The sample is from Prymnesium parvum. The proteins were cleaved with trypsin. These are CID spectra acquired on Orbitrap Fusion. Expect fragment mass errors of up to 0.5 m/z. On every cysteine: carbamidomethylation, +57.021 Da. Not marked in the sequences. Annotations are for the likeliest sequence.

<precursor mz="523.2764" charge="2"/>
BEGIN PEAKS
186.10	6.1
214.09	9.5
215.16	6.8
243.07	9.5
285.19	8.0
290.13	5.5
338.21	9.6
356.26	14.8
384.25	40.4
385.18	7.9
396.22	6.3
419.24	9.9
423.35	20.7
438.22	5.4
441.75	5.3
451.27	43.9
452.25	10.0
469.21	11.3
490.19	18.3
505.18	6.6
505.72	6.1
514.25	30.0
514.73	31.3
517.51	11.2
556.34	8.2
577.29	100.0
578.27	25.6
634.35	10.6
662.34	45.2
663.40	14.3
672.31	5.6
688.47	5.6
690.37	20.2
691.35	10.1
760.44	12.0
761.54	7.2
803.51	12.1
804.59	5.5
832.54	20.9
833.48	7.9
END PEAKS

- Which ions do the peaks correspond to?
  b2 243.07
y2 290.13
b3-H2O 338.21
b3 356.26
y3 419.24
b4-H2O 451.27
b4-H2O M+1 452.25
b4 469.21
y4 490.19
parent-H2O++ 514.73
b5 556.34
y5 577.29
y5 M+1 578.27
y6-H2O 672.31
y6 690.37
y6 M+1 691.35
y7 803.51
y7 M+1 804.59

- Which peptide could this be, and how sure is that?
  ELLISAEDR (99%)

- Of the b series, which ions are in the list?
  b2, b3, b4 and b5.

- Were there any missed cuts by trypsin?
  Zero.